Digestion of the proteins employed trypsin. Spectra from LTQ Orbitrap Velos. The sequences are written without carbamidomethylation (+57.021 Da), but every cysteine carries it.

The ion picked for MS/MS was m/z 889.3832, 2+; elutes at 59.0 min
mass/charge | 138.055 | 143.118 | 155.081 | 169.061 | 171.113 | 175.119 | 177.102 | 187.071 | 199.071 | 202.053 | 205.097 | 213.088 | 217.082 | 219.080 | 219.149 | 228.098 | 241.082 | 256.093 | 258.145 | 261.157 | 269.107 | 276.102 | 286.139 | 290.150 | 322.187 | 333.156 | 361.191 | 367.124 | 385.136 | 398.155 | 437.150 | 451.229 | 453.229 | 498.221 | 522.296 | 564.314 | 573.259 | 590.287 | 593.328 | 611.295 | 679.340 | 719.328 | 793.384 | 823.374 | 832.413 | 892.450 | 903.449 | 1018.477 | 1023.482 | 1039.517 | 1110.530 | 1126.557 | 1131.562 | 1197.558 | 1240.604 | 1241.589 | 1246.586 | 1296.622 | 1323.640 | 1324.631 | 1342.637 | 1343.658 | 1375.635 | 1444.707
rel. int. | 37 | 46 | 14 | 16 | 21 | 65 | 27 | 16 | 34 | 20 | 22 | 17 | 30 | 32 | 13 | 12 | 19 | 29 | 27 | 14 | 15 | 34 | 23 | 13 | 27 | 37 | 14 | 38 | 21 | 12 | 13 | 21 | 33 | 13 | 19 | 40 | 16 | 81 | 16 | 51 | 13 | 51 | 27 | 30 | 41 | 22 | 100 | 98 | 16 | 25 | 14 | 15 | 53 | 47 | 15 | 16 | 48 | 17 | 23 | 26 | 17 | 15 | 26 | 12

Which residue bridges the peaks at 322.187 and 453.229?
A gap of 131.042 fits methionine (M), residue mass 131.040.

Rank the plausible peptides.
1. EGSEEDLDALEHMFR, probability 0.90

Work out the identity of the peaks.
169.061: b2-H2O; 175.119: y1; 187.071: b2; 256.093: b3-H2O; 322.187: y2; 385.136: b4-H2O; 451.229: int ALEH; 453.229: y3; 573.259: y4-NH3; 590.287: y4; 719.328: y5; 832.413: y6; 903.449: y7; 1018.477: y8; 1131.562: y9; 1246.586: y10; 1375.635: y11

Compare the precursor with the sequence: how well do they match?
Against the calculated m/z of 889.3885, the error is -6.0 ppm.

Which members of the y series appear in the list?
y1, y2, y3, y4, y5, y6, y7, y8, y9, y10 and y11.